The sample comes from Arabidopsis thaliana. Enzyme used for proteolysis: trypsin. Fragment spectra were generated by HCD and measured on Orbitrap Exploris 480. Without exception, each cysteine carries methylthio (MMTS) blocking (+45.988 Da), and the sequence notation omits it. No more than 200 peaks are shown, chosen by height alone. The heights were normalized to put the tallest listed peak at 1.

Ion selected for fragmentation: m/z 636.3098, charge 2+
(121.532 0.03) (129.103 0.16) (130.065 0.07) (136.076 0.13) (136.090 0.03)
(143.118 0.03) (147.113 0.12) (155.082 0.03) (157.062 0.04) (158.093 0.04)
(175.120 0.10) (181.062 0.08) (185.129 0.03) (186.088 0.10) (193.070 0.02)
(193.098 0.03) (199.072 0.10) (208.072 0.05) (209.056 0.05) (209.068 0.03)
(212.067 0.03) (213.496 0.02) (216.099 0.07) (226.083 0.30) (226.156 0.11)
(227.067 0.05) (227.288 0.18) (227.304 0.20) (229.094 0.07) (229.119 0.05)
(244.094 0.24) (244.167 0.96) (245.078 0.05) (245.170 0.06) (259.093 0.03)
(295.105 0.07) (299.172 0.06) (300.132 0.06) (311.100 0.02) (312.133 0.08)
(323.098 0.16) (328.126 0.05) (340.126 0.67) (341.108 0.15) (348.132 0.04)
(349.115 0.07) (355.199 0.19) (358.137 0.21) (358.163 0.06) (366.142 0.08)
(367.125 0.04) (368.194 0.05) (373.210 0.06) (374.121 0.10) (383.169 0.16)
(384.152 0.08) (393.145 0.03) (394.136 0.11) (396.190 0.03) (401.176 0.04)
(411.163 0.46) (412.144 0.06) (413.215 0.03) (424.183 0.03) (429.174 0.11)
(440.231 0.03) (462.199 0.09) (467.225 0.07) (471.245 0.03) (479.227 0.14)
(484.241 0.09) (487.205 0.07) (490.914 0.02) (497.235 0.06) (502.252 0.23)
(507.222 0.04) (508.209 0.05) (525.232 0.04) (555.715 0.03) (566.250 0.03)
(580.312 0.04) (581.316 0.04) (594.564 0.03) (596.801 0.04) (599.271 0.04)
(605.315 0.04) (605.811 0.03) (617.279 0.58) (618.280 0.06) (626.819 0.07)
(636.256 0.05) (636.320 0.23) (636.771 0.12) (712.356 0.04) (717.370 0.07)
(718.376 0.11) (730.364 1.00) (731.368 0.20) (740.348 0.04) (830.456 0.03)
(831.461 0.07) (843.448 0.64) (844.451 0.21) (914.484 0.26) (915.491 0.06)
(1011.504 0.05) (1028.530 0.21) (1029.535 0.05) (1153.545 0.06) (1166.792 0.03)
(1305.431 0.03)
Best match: ENNALIDEEPK (almost certain, 99%)
Mods: none
Elemental formula: C53H86N14O22
Error: +0.7 ppm
Matched intensity: 68%
Cleavages seen: 9 of 10
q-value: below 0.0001
Observed mass: 1270.605 Da
Stretches of unproven order: E1-N2
Explained peaks:
- 147.113: y1
- 244.167: y2
- 373.210: y3
- 502.252: y4
- 617.279: y5
- 730.364: y6
- 843.448: y7
- 914.484: y8
- 1028.530: y9
- 244.094: b2
- 358.137: b3
- 429.174: b4
- 129.103: y1-H2O
- 226.156: y2-H2O
- 355.199: y3-H2O
- 484.241: y4-H2O
- 599.271: y5-H2O
- 712.356: y6-H2O
- 1011.504: y9-NH3
- 226.083: b2-H2O
- 227.067: b2-NH3
- 340.126: b3-H2O
- 341.108: b3-NH3
- 411.163: b4-H2O
- 412.144: b4-NH3
- 525.232: b5-NH3
- 216.099: a2
- 401.176: a4
- 158.093: int NA-CO
- 185.129: int AL
- 186.088: int NA
- 229.094: int NN
- 229.119: int ID
- 245.078: int DE
- 259.093: int EE
- 299.172: int NAL
- 300.132: int NNA
- 358.163: int IDE
- 374.121: int DEE
- 413.215: int NNAL
- 471.245: int LIDE
- 487.205: int IDEE
- 245.170: y2 M+1
- 618.280: y5 M+1
- 731.368: y6 M+1
- 844.451: y7 M+1
- 915.491: y8 M+1
- 1029.535: y9 M+1